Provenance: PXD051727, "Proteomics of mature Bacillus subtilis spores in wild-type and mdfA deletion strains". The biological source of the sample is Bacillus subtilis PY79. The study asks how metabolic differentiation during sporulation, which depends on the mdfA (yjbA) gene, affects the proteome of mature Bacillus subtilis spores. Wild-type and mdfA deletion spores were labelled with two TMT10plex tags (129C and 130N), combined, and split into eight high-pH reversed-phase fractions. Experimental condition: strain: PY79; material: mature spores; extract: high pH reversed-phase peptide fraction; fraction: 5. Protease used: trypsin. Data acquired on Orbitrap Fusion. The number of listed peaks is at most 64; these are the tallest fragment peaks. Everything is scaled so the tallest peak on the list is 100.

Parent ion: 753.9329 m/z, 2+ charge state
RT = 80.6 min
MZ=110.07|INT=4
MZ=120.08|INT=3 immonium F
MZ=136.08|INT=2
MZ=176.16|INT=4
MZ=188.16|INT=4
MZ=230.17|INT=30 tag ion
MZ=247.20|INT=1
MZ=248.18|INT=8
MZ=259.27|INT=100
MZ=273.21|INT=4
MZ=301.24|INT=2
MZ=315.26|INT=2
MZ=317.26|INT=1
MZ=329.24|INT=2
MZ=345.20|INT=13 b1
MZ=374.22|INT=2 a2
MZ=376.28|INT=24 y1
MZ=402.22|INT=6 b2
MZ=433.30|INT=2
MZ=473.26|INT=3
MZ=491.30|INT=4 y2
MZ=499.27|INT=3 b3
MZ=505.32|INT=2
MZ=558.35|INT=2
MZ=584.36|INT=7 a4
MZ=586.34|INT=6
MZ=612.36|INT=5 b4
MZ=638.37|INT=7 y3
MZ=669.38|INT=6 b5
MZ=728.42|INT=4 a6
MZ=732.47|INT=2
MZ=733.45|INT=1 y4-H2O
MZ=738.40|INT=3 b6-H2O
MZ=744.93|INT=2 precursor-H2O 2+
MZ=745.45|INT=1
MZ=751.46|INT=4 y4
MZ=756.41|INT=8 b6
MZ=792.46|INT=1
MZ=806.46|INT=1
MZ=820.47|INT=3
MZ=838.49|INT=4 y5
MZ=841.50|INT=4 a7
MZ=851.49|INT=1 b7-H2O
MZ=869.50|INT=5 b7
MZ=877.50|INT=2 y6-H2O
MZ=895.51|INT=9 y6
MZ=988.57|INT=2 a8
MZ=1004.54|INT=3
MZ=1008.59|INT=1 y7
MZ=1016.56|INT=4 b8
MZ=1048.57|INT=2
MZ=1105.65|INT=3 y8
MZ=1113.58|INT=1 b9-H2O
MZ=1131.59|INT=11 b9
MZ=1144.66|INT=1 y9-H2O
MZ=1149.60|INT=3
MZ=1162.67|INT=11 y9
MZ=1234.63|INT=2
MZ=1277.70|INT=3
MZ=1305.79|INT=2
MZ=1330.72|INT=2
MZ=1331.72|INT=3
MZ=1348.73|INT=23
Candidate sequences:
  [TMT6plex]-DGPLGSLFDK[TMT6plex] (99%)
Theoretical neutral mass: 1505.8495 Da
Precursor error: +1.1 ppm
Bonds covered: 9 of 9
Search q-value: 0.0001
Precursor neutral mass: 1505.851 Da